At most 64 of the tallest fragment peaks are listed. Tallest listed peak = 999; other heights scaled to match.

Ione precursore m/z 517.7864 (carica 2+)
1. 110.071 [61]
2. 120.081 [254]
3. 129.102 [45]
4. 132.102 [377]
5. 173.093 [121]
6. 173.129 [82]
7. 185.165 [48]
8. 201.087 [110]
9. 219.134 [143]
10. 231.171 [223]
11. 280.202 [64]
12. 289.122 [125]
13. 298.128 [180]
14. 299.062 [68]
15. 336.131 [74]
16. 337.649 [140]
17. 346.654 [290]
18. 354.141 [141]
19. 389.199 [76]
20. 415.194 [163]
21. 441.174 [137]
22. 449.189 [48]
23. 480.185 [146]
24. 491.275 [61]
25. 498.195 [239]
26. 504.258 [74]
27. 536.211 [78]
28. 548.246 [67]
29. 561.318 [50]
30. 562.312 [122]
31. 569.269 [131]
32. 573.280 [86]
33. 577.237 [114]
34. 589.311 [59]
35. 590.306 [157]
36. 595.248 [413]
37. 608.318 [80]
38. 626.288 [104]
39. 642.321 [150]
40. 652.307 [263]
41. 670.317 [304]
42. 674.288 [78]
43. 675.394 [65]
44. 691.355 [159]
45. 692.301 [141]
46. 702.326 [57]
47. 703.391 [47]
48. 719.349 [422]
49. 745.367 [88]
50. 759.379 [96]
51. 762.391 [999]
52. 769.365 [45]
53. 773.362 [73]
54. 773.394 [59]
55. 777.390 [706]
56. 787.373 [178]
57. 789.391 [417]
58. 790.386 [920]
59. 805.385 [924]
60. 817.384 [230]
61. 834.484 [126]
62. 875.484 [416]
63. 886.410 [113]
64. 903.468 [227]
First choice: AEFRSQALI
Confidence: 99%
PTMs: none
Calculated monoisotopic mass: 1033.5556 Da
Precursor mass error: +2.5 ppm
Share of listed intensity explained: 33%
Bond coverage: 5 of 8
Protein: Regulation of nuclear pre-mRNA domain-containing protein 2 (RPRD2, Q5VT52)
Taxon: Homo sapiens
Order not shown by the fragments: A1-E2, F3-R4, S5-Q6
Ion assignments: 132.102 is y1, 834.484 is y7, 201.087 is b2, 504.258 is b4, 719.349 is b6, 790.386 is b7, 903.468 is b8, 573.280 is b5-H2O, 702.326 is b6-NH3, 773.362 is b7-NH3, 173.093 is a2, 691.355 is a6, 762.391 is a7, 120.081 is imm. F
Likely also present: SEHSGPPIVI (2+), giving 231.171 is y2, 354.141 is b3, 441.174 is b4, 498.195 is b5, 595.248 is b6, 692.301 is b7, 805.385 is b8

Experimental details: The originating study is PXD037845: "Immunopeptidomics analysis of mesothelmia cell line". The sample material stems from Homo sapiens. The spectra come from peptides that were not subjected to protease digestion. The mass spectrometer was Orbitrap Fusion.